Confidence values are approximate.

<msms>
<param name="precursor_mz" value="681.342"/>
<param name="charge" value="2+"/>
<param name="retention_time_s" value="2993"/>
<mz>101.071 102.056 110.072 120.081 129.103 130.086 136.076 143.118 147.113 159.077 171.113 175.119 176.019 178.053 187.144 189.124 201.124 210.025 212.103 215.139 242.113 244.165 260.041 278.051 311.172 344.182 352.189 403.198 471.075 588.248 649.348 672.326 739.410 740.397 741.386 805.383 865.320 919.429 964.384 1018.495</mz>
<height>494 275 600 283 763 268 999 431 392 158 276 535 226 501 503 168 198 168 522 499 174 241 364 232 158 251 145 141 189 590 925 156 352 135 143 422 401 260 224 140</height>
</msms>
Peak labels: 102.056 = imm. E | 175.119 = y1 | 187.144 = a2 | 215.139 = b2 | 311.172 = internal VNP | 344.182 = b3 | 403.198 = y7^2 | 741.386 = y7-CH4SO | 805.383 = y7 | 919.429 = y8 | 1018.495 = y9
Likeliest peptide: TLEVNPM(ox)TGEVR
Estimated confidence: fairly confident, 90%
Molecular formula: C56H96N16O21S | Taxon: Homo sapiens

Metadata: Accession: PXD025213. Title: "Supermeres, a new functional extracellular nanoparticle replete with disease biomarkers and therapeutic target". The biological material was derived from Homo sapiens. Protein cleavage by trypsin. Instrument used: Q Exactive Plus. Fragmentation used: HCD.